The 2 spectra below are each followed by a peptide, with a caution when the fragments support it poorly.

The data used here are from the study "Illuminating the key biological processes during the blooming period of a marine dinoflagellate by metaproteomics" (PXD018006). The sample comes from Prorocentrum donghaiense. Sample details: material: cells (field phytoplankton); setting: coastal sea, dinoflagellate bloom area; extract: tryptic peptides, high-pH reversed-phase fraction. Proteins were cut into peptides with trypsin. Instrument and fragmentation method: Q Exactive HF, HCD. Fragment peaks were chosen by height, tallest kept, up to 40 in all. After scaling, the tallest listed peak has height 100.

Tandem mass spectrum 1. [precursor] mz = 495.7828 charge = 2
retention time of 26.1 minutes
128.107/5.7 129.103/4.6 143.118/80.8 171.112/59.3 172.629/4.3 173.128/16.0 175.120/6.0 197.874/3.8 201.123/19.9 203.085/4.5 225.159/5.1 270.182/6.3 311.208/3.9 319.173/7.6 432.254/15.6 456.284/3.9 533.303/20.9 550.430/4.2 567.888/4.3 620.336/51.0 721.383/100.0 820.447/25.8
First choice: GLVTSTLSGR
Probability: 75%
Alternatives: something unlisted - 25%
Assigned peaks: y1 (175.120); y3 (319.173); y4 (432.254); y5 (533.303); y6 (620.336); y7 (721.383); y8 (820.447); b2 (171.112); b3 (270.182); a2 (143.118); internal VT-CO (173.128); internal VT (201.123)

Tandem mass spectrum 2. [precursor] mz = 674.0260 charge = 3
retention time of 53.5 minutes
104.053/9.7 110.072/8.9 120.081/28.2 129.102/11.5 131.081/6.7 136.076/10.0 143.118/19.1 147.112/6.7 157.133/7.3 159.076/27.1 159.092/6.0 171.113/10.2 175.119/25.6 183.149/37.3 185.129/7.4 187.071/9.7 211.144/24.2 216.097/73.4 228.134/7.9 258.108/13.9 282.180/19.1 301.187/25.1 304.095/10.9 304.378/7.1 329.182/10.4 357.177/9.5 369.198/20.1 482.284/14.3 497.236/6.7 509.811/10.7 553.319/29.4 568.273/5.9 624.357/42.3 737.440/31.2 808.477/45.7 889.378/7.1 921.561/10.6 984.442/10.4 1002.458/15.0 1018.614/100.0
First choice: TGGLGEAMDGLPLALAALGHR
Probability: 75%
Alternatives: something unlisted - 25%
Assigned peaks: y1 (175.119); y3 (369.198); y4 (482.284); y5 (553.319); y6 (624.357); y7 (737.440); y8 (808.477); y9 (921.561); y10 (1018.614); y10 2+ (509.811); b2 (159.076); b3 (216.097); b4 (329.182); b10 (889.378); b11 (1002.458); b6-H2O (497.236); b7-H2O (568.273); b11-H2O (984.442); a2 (131.081); a4 (301.187); internal GL-CO (143.118); internal LA-CO (157.133); internal GL (171.113); internal LP-CO (183.149); internal LA (185.129); internal GE (187.071); internal LP (211.144); internal GGL (228.134); internal GEA (258.108); internal PLA (282.180); internal MDG (304.095); internal GLGE (357.177); Imm-M (104.053); Imm-H (110.072)